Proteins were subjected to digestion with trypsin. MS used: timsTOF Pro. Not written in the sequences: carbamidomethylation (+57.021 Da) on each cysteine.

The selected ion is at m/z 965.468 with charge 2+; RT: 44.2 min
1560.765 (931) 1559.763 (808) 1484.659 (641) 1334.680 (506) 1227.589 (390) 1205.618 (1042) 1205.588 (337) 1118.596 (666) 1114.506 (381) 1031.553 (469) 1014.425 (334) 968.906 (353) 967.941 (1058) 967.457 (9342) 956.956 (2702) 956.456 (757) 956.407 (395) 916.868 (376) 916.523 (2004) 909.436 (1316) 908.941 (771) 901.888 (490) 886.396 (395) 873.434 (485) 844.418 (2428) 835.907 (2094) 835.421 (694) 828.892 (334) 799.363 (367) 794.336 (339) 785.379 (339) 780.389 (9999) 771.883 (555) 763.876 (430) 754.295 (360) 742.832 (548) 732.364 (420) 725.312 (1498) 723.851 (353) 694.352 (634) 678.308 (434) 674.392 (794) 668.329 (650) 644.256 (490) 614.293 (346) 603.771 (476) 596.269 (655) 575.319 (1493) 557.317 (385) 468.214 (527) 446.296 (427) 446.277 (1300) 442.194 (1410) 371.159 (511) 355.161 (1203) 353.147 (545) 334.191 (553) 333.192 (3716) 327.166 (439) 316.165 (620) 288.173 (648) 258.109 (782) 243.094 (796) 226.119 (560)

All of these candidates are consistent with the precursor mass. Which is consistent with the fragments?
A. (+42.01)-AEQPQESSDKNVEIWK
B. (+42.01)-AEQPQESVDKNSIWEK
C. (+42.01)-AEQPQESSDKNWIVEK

Pick A, (+42.01)-AEQPQESSDKNVEIWK.

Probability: 99%
Labelled peaks:
int(QP)	226.12
b2	243.09
int(EQ)	258.11
y2-NH3	316.17
y2	333.19
b3-H2O	353.15
int(EQP)	355.16
b3	371.16
int(PQES)	442.19
y3	446.28
b4	468.21
y4-H2O	557.32
y4	575.32
b5	596.27
int(PQESSD)	644.26
y5	674.39
b12++	678.31
b6	725.31
b13++	742.83
y13-NH3++	771.88
y13++	780.39
b7-H2O	794.34
b14++	799.36
y14-H2O++	835.42
y14-NH3++	835.91
y14++	844.42
y15++	908.94
y15++ isotope	909.44
y7	916.52
parent-H2O++	956.46
parent-NH3++	956.96
y8	1031.55
y9	1118.60
y10	1205.62
y11	1334.68
b13	1484.66
y13	1559.76
y13 isotope	1560.77